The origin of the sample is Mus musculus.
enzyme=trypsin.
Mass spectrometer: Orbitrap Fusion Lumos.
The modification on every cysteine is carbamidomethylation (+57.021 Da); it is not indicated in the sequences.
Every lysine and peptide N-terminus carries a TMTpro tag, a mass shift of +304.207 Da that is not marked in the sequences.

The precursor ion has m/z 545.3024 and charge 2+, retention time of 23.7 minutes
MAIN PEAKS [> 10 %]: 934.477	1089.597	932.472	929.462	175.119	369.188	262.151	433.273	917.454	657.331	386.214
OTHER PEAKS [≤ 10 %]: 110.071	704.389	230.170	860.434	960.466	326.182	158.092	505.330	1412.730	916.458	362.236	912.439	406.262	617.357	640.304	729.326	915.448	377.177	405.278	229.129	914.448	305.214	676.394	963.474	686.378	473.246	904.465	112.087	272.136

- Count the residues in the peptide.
  It contains 9 residues.

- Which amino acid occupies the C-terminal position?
  Arginine [R].

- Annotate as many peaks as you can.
  y1 at 175.119, y4 at 386.214, y5 at 473.246, y7 at 657.331, b1 at 362.236, b2 at 433.273, b4 at 617.357, b5 at 704.389, y1-NH3 at 158.092, y3-NH3 at 272.136, y4-NH3 at 369.188, y7-NH3 at 640.304, b5-H2O at 686.378, a2 at 405.278, a5 at 676.394, precursor at 1089.597, R-NH3 immonium at 112.087, cleaved tag at 305.214

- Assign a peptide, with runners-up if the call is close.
  - GAPSSPGGR | firm

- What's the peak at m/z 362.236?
  That peak, m/z 362.236, is b1: the first residue (G), charge 1+.

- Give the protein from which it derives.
  Coiled-coil domain-containing protein 117 (Ccdc117, Q6PB51), residues 48 to 56.